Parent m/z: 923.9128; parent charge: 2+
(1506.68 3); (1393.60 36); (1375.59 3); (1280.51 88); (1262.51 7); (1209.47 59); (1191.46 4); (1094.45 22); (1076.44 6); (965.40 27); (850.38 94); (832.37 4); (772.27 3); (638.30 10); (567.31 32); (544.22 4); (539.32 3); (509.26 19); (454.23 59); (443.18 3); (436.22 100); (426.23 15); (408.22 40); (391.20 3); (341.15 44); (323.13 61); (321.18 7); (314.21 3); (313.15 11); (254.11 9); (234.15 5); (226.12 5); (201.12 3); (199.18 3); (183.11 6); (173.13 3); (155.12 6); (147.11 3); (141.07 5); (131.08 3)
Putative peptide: (pyro)-QAASLLADEDPDETSSSK
Probability correct: 99%
Could also be: none
Modified residues: cyclisation to pyroglutamate on the N-terminus
Formula: C75H119N19O35
Matched intensity: 92%
Bonds covered: 13 of 17
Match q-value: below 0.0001
Stretches of unproven order: Q1-A3, P11-D12, T14-S15
Annotated peaks:
147.11,y1
173.13,int SL-CO
183.11,int SL-H2O
201.12,int SL
226.12,a3
234.15,y2
254.11,b3
313.15,a4
314.21,int SLL
321.18,y3
323.13,b4-H2O
341.15,b4
426.23,a5
436.22,b5-H2O
443.18,int PDET
454.23,b5
509.26,y5
539.32,a6
567.31,b6
638.30,y6
832.37,y8-H2O
850.38,y8
965.40,y9
1076.44,y10-H2O
1094.45,y10
1191.46,y11-H2O
1209.47,y11
1262.51,y12-H2O
1280.51,y12
1375.59,y13-H2O
1393.60,y13
1506.68,y14

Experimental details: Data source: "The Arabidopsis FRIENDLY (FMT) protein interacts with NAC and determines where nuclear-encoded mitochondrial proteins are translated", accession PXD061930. Material from Arabidopsis thaliana was analysed. Cleavage enzyme: trypsin. Instrument | Q Exactive Plus.